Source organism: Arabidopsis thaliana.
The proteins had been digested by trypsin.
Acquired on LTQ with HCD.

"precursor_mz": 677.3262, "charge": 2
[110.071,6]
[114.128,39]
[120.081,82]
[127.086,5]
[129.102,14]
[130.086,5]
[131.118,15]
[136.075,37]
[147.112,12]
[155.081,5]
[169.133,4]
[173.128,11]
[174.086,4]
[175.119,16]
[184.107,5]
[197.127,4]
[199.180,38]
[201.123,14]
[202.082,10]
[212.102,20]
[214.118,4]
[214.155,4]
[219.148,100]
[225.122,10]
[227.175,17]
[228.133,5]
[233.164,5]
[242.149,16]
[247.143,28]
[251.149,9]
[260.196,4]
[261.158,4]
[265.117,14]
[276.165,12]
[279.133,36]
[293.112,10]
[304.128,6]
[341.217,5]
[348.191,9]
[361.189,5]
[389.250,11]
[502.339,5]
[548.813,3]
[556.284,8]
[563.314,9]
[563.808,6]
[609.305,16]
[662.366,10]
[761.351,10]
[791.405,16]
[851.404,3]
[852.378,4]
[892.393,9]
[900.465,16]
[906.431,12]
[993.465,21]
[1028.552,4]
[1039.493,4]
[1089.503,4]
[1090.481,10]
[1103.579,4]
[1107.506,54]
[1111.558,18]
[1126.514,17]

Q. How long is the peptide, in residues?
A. The peptide has 11 residues.

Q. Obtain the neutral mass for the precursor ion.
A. 1352.638 Da, the result of (m/z minus 1.00728) times 2.

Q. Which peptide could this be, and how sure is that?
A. FVNSDEC(cam)LLTR
Confidence: near certain

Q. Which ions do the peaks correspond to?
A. imm(F) = 120.081, internal NS-CO = 174.086, y1 = 175.119, internal LL-CO = 199.180, internal NS = 202.082, internal VN = 214.118, a2 = 219.148, internal LL = 227.175, b2 = 247.143, y2 = 276.165, b3 = 361.189, y3 = 389.250, y4 = 502.339, y5 = 662.366, y6 = 791.405, y7 = 906.431, y8 = 993.465, y9-H2O = 1089.503, y9-NH3 = 1090.481, y9 = 1107.506